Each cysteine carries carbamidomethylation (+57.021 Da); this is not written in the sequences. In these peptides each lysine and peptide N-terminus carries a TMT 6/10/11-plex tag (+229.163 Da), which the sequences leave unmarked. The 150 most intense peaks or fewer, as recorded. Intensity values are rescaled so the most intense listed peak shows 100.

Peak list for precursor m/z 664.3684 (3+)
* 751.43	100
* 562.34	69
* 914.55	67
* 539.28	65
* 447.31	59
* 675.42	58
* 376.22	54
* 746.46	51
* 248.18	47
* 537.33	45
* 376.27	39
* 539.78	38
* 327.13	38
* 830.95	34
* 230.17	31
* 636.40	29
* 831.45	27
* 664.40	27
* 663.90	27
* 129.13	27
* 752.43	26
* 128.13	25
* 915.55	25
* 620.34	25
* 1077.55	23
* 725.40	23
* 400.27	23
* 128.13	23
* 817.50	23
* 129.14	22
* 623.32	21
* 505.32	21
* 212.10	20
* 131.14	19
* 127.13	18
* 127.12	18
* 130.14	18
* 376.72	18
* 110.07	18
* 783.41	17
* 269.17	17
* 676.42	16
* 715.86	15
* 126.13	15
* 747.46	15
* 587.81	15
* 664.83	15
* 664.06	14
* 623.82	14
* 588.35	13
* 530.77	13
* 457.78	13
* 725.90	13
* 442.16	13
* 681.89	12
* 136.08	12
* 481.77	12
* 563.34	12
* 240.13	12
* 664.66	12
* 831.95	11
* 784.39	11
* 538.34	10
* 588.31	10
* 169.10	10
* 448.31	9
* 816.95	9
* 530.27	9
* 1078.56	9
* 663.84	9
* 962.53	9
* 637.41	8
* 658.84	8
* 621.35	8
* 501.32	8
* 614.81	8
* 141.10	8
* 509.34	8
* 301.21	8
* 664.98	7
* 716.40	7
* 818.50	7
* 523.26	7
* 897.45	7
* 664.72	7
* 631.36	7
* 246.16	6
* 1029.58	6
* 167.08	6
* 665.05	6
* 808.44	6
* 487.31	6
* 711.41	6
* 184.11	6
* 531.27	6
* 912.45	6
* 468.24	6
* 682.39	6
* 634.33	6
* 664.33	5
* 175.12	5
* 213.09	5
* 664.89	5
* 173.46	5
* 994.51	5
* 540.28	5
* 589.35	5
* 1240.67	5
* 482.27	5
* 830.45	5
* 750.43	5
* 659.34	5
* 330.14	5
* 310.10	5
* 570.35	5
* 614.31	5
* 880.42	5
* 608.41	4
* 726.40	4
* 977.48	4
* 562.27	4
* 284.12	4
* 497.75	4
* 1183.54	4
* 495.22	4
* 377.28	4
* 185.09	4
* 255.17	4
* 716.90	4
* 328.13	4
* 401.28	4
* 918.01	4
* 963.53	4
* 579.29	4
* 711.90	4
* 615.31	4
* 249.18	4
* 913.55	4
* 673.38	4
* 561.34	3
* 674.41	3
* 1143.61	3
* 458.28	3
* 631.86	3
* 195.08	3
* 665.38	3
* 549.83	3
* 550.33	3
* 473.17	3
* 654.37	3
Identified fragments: {"110.07": "immonium H", "126.13": "reporter ion", "127.12": "reporter ion", "127.13": "reporter ion", "128.13": "reporter ion", "128.13": "reporter ion", "129.13": "reporter ion", "129.14": "reporter ion", "130.14": "reporter ion", "131.14": "reporter ion", "141.10": "int(PA-CO)", "169.10": "int(PA)", "184.11": "int(PN-CO)", "185.09": "int(DP-CO)", "212.10": "int(PN)", "213.09": "int(DP)", "230.17": "intact tag", "240.13": "int(PAA)", "269.17": "b3 2+", "284.12": "int(DPA)", "301.21": "b1", "327.13": "int(DPN)", "328.13": "int(DPN) iso1", "376.22": "b5 2+", "376.27": "y1", "376.72": "b5 2+ iso1", "377.28": "y1 iso1", "400.27": "b2", "401.28": "b2 iso1", "442.16": "int(DPND)", "447.31": "y2", "448.31": "y2 iso1", "457.78": "y7 2+", "458.28": "y7 2+ iso1", "468.24": "int(PAALD)", "481.77": "b7 2+", "482.27": "b7 2+ iso1", "495.22": "int(PNDPA)", "509.34": "a3", "530.27": "b8-H2O 2+", "530.77": "b8-NH3 2+", "531.27": "b8-NH3 2+ iso1", "537.33": "b3", "538.34": "b3 iso1", "539.28": "b8 2+", "539.78": "b8 2+ iso1", "540.28": "b8 2+ iso2", "562.34": "y3", "563.34": "y3 iso1", "579.29": "b9-NH3 2+", "587.81": "b9 2+", "588.31": "b9 2+ iso1", "608.41": "a4", "614.81": "b10-NH3 2+", "615.31": "b10-NH3 2+ iso1", "623.32": "b10 2+", "623.82": "b10 2+ iso1", "636.40": "b4", "637.41": "b4 iso1", "658.84": "b11 2+", "659.34": "b11 2+ iso1", "675.42": "y4", "676.42": "y4 iso1", "746.46": "y5", "747.46": "y5 iso1", "751.43": "b5", "752.43": "b5 iso1", "817.50": "y6", "914.55": "y7", "915.55": "y7 iso1", "962.53": "b7", "963.53": "b7 iso1", "1029.58": "y8", "1077.55": "b8", "1078.56": "b8 iso1", "1143.61": "y9", "1240.67": "y10"}
Rank 1: AVHVDPNDPAALDAK 99%
Share of listed intensity explained: 69%
Bond coverage: 14 of 14
Protein: MIOS-like alpha-solenoid domain-containing protein (CTHT_0025440, G0S5Z2)
Protein positions: 269-283

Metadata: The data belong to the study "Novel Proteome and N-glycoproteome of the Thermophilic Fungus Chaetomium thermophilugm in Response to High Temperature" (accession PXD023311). Taxonomy: Thermochaetoides thermophila. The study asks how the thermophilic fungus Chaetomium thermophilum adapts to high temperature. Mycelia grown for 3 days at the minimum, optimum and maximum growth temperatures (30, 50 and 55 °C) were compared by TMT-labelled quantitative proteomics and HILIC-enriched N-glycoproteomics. Sample conditions: strain: CGMCC 3.17990; material: mycelium; medium: CCM medium; time: 3 days growth; temperature: 30, 50 and 55 °C mixed in one TMT set; fraction: 8. The protein sample was treated with trypsin for digestion. Acquired on Q Exactive Plus with HCD.